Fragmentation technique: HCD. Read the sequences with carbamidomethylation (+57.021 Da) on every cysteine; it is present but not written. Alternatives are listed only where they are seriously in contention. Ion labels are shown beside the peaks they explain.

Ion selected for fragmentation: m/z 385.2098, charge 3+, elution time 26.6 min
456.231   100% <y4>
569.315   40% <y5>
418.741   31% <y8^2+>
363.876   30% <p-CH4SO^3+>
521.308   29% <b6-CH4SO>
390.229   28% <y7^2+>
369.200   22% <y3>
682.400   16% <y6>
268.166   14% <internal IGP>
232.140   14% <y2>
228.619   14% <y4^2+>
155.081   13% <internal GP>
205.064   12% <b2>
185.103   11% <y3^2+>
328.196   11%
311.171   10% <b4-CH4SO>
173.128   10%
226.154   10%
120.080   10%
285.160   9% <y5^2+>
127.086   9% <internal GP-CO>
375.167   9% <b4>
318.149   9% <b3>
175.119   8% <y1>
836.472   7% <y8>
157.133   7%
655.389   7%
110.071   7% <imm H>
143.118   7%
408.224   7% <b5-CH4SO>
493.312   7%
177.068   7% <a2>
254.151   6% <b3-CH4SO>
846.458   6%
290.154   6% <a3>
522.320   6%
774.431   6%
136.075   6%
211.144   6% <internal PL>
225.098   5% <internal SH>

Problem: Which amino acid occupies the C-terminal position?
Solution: Arginine, i.e. R.

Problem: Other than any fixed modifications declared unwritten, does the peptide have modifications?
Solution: Yes; oxidation on M1.

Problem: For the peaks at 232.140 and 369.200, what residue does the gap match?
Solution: The distance between the peaks is 137.060, which fits the residue mass of histidine (H), 137.059.

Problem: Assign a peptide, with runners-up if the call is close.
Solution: M[+15.9949]GIGPLISHGR
Confidence: 99%